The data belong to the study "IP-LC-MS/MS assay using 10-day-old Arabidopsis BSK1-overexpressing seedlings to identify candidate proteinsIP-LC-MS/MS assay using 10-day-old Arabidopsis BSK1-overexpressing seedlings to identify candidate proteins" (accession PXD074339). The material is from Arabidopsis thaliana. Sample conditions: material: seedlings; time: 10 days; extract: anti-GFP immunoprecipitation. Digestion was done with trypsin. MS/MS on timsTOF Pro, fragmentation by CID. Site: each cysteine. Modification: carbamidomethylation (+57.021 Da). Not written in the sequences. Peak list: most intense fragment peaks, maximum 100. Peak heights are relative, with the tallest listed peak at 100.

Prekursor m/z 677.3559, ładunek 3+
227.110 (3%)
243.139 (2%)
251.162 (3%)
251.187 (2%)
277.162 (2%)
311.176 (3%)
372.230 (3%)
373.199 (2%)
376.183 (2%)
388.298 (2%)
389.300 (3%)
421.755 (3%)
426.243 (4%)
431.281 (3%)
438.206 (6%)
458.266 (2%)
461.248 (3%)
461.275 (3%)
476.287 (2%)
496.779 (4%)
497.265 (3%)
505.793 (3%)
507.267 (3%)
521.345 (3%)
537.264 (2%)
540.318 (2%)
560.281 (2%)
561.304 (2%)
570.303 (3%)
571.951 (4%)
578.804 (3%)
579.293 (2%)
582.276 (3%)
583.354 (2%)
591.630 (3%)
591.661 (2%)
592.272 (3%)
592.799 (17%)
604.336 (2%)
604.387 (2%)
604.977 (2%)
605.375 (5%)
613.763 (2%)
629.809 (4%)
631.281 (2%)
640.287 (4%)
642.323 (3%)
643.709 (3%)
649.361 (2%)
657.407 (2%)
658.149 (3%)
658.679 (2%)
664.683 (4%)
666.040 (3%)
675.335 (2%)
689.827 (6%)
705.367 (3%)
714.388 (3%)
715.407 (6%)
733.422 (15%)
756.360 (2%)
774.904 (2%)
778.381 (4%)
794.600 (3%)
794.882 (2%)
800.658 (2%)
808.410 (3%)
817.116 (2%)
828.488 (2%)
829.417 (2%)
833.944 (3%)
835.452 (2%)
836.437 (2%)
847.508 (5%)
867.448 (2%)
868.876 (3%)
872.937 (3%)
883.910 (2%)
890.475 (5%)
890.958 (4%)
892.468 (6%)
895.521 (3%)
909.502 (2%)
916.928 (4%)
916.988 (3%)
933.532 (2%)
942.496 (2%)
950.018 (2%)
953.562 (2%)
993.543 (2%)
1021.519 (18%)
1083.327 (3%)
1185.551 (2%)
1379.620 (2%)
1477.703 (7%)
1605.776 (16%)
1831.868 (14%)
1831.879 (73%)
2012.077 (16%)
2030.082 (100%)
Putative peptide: LHLRDEAGEYLEESKLK
Confidence: firm
Monoisotopic mass: 2029.0480 Da
Explained intensity: 36%
Bond coverage: 11 of 16
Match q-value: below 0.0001
Observed mass: 2029.046 Da
Ions assigned: 2030.082 = p | 1021.519 = b9 | 592.799 = b10++ | 733.422 = y6 | 715.407 = y6-H2O | 892.468 = b8 | 890.475 = y15++ | 496.779 = y8-NH3++ | 778.381 = b13++ | 833.944 = y14++ | 835.452 = b7 | 388.298 = y3 | 942.496 = b16++ | 604.387 = y5 | 561.304 = y9-NH3++ | 828.488 = y7-H2O